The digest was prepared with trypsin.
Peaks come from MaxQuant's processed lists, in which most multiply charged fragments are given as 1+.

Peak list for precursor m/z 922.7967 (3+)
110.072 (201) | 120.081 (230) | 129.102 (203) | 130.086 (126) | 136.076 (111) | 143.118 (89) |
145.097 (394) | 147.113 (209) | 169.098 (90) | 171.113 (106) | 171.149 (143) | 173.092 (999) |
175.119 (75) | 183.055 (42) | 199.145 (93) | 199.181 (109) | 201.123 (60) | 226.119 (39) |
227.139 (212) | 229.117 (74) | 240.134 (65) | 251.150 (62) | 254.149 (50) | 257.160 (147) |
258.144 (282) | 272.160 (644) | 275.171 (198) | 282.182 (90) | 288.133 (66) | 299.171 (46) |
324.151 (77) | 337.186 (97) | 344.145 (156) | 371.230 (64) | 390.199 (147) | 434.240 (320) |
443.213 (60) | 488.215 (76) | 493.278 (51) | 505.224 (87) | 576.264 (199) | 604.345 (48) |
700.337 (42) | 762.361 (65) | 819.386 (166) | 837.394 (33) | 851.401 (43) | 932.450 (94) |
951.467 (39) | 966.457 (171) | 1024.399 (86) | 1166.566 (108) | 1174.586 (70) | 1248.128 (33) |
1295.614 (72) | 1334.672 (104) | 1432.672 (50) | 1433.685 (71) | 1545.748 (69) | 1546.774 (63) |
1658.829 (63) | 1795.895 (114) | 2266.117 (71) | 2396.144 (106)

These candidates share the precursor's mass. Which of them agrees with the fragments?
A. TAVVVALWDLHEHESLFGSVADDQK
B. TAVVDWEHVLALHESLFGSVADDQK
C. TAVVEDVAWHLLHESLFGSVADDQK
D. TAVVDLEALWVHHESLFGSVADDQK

TAVVEDVAWHLLHESLFGSVADDQK, listed as C. Number of matched b and y ions: 16 for A, 17 for B, 19 for C and 16 for D.

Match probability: 0.99
Peaks accounted for: 110.072 (immonium H), 120.081 (immonium F), 129.102 (y_1-H2O), 130.086 (y_1-NH3), 143.118 (internal AV-CO), 145.097 (a_2), 147.113 (y_1), 171.113 (internal AV), 171.149 (internal VV-CO), 173.092 (b_2), 199.145 (internal VV), 201.123 (internal SL), 229.117 (internal VE), 251.150 (internal HL), 254.149 (b_3-H2O), 257.160 (y_2-H2O), 258.144 (y_2-NH3), 272.160 (b_3), 275.171 (y_2), 344.145 (internal VED), 371.230 (b_4), 390.199 (y_3), 443.213 (internal VVED), 493.278 (internal LLHE), 505.224 (y_4), 576.264 (y_5), 762.361 (y_7), 819.386 (y_8), 966.457 (y_9), 1166.566 (y_11), 1248.128 (y_22^2+), 1295.614 (y_12), 1432.672 (y_13), 1433.685 (y_13 isotope), 1545.748 (y_14), 1658.829 (y_15), 1795.895 (y_16), 2396.144 (y_21)